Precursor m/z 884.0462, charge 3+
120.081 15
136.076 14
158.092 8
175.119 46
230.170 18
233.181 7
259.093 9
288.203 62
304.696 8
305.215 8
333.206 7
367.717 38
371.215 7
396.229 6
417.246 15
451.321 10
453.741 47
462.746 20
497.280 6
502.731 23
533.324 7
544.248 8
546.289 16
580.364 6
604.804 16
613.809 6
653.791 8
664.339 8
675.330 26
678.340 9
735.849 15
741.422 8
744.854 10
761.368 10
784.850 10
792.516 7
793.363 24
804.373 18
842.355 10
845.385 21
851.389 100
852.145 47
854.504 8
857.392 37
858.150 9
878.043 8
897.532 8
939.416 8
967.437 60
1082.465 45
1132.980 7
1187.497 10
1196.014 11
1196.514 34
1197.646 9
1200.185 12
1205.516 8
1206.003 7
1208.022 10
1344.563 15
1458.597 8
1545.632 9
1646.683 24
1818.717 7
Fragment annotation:
120.081  imm(F)
136.076  imm(Y)
158.092  y1-NH3
175.119  y1
259.093  internal EE
288.203  y2
304.696  b2++
305.215  intact tag
333.206  b3++
367.717  b4-H3PO4++
396.229  b5-H3PO4++
417.246  y3
453.741  b6-H3PO4++
502.731  b6++
544.248  b7-H2O++
546.289  y4
604.804  b9-H3PO4++
653.791  b9++
675.330  y5
678.340  b10-H3PO4++
735.849  b11-H3PO4++
793.363  b12-H3PO4++
804.373  y6
842.355  b12++
851.389  p-H3PO4+++
878.043  p-H2O+++
939.416  b14-H3PO4++
967.437  y7
1082.465  y8
1132.980  b17-H3PO4++
1344.563  y10
1458.597  y11
1545.632  y12
1646.683  y13
1818.717  y15
Proposed sequence: [TMTpro]-FRGS[Phospho]GDTSNFDDYEEEEIR - very high
Modifications: a TMTpro tag on the N-terminus and phosphorylation on S4
Chemical formula: C103[13C]7H162N27[15N]2O45P
Calculated mass: 2649.1193 Da
Precursor mass error: -0.9 ppm
Share of listed intensity explained: 67%
Order taken from the database: F1-R2, G5-D6, F10-D11

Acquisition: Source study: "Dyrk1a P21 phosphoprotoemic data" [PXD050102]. Organism(s): Mus musculus. Protease used: trypsin. Spectra were acquired by HCD fragmentation; the instrument was Orbitrap Fusion.